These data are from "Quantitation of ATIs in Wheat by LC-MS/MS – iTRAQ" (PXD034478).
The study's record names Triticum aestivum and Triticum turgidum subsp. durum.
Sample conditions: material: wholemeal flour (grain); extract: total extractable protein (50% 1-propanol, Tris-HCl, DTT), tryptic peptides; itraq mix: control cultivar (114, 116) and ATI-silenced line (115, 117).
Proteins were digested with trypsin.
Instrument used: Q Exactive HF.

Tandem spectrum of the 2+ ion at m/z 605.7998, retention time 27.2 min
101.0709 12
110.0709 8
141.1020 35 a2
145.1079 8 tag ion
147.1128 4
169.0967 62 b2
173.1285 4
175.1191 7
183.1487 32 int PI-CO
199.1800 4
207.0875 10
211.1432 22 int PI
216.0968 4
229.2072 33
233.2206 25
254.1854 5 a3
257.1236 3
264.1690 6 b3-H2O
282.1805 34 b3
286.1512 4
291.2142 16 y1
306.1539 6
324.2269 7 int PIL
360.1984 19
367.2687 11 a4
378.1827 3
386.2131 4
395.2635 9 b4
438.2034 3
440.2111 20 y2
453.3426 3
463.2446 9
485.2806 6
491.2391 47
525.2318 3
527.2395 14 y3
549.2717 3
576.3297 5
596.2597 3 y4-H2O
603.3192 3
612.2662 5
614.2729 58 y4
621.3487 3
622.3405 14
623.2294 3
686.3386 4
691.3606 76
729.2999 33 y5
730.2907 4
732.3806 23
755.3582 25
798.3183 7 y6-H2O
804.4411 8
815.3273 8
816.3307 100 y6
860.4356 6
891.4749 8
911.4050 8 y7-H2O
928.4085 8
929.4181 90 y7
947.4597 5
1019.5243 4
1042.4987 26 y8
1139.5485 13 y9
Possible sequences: {"APILSDSSC[+45.9877]K[+144.1021]": "99%"}
Modifications: methylthio (MMTS) blocking on C9 and an iTRAQ 4-plex tag on K10 | Monoisotopic mass: 1209.5855 Da | Explained intensity: 59% | Species: Bos taurus | Order not fixed by the main ion series: none